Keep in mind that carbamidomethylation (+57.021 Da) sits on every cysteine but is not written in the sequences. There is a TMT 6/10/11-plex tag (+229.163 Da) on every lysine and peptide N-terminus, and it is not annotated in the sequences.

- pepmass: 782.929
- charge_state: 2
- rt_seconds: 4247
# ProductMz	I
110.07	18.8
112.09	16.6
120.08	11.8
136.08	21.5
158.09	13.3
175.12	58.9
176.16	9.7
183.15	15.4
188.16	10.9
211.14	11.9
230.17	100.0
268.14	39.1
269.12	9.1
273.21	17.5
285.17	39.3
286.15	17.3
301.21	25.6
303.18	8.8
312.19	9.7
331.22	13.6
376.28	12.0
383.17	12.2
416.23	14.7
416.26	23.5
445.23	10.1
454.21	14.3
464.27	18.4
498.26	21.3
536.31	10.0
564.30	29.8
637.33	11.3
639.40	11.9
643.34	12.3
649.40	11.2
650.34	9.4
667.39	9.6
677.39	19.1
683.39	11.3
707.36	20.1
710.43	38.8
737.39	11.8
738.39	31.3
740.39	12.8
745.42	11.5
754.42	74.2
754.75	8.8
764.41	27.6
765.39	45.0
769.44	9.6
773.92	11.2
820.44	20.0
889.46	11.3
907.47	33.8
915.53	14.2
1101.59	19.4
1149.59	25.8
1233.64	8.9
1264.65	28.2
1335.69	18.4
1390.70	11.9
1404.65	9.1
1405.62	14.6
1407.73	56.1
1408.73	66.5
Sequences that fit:
1) AYGEGLSIEIQR, 99%
PTMs: only the fixed ones
Monoisotopic mass: 1563.8460 Da
Matched intensity: 41%
Bond coverage: 9 of 11
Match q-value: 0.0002
Order not fixed by the main ion series: G3-E4, I8-E9
Explained peaks:
112.09,Imm-R-NH3
136.08,Imm-Y
158.09,y1-NH3
175.12,y1
230.17,intact tag
273.21,a1
285.17,y2-H2O
286.15,y2-NH3
301.21,b1
303.18,y2
416.26,y3
464.27,b2
650.34,b4
707.36,b5
745.42,y6
773.92,precursor-H2O++
820.44,b6
889.46,b7-H2O
907.47,b7
915.53,y8
1101.59,y10
1149.59,b9
1264.65,y11

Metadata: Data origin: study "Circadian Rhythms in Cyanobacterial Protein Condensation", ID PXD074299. The sample was taken from Synechococcus elongatus PCC 7942 = FACHB-805. Digest: trypsin. For these measurements the instrument was Orbitrap Fusion Lumos and fragmentation was done by HCD.